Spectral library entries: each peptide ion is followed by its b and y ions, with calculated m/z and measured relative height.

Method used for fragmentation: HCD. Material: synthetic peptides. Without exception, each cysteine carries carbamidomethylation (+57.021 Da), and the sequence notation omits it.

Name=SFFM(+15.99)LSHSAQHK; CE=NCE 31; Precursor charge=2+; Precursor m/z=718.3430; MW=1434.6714
147.113  28 y1
235.108  71 b2
284.172  60 y2
354.183  4 y6^2+
382.176  65 b3
397.699  4 y7^2+
412.230  10 y3
454.241  4 y8^2+
477.213  4 b8^2+
483.267  21 y4
527.759  26 y9^2+
529.212  36 b4
570.299  49 y5
576.761  2 b10^2+
601.293  77 y10^2+
642.296  7 b5
645.290  10 b11^2+
674.827  9 y11^2+
707.358  58 y6
729.328  6 b6
794.390  100 y7
866.387  7 b7
907.474  60 y8
953.419  8 b8
1024.456  12 b9
1054.510  23 y9
1152.514  40 b10
1201.578  15 y10
1289.573  4 b11

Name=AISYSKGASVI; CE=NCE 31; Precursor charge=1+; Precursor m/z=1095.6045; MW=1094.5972
185.128  30 b2
272.160  54 b3
522.256  32 b5
574.356  68 y6
650.351  17 b6
661.388  50 y7
707.372  50 b7
778.409  100 b8
865.441  42 b9
964.510  45 b10

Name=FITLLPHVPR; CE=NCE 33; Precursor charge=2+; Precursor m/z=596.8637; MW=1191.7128
175.119  2 y1
261.160  18 b2
272.172  11 y2
303.180  12 y5^2+
359.722  4 y6^2+
362.207  20 b3
371.240  4 y3
466.787  6 y8^2+
475.292  7 b4
508.299  4 y4
523.329  1 y9^2+
605.352  100 y5
718.436  19 y6
831.520  12 y7
932.568  44 y8
1045.652  1 y9